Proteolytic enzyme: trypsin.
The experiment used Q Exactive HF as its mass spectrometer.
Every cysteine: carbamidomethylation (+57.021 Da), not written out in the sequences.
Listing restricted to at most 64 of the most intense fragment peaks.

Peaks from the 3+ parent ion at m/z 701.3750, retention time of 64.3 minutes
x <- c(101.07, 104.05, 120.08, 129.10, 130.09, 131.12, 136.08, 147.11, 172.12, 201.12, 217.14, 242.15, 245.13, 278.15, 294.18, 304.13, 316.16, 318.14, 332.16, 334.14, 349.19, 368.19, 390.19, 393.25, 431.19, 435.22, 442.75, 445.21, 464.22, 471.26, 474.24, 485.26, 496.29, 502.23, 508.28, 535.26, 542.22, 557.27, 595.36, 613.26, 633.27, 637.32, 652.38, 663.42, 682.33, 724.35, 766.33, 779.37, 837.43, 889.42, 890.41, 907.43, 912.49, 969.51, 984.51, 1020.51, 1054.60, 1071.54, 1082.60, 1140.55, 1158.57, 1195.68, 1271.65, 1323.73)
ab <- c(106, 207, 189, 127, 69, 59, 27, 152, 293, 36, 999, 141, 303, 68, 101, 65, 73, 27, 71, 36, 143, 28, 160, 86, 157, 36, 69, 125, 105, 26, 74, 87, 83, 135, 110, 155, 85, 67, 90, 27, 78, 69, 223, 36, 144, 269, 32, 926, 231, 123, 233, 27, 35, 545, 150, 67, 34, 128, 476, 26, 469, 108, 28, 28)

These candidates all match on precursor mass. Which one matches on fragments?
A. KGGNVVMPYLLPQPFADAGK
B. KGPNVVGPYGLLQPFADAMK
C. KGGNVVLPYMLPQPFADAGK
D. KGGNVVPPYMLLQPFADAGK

Final answer: B, KGPNVVGPYGLLQPFADAMK.

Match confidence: 99%
Matched peaks: 101.07 -> Imm-Q; 104.05 -> Imm-M; 120.08 -> Imm-F; 129.10 -> y1-H2O; 130.09 -> y1-NH3; 136.08 -> Imm-Y; 147.11 -> y1; 242.15 -> internal LQ; 278.15 -> y2; 316.16 -> internal PFA; 318.14 -> internal GPY; 332.16 -> y3-NH3; 334.14 -> internal FAD; 349.19 -> y3; 368.19 -> internal GPNV; 390.19 -> y7²⁺; 445.21 -> y8-H2O²⁺; 464.22 -> y4; 485.26 -> b10²⁺; 496.29 -> b5; 502.23 -> internal PFADA; 535.26 -> y5; 595.36 -> b6; 633.27 -> internal PFADAM; 652.38 -> b7; 682.33 -> y6; 779.37 -> y7; 889.42 -> y8-H2O; 890.41 -> y8-NH3; 907.43 -> y8; 912.49 -> b9; 969.51 -> b10; 1020.51 -> y9; 1054.60 -> a11; 1082.60 -> b11; 1195.68 -> b12; 1323.73 -> b13
Probably mixed in: MLSSFLSEDVFK [z=2] - 245.13 -> b2; 294.18 -> y2; 393.25 -> y3; 508.28 -> y4; 637.32 -> y5; 724.35 -> y6; 837.43 -> y7; 984.51 -> y8; 1071.54 -> y9; 1158.57 -> y10; 1271.65 -> y11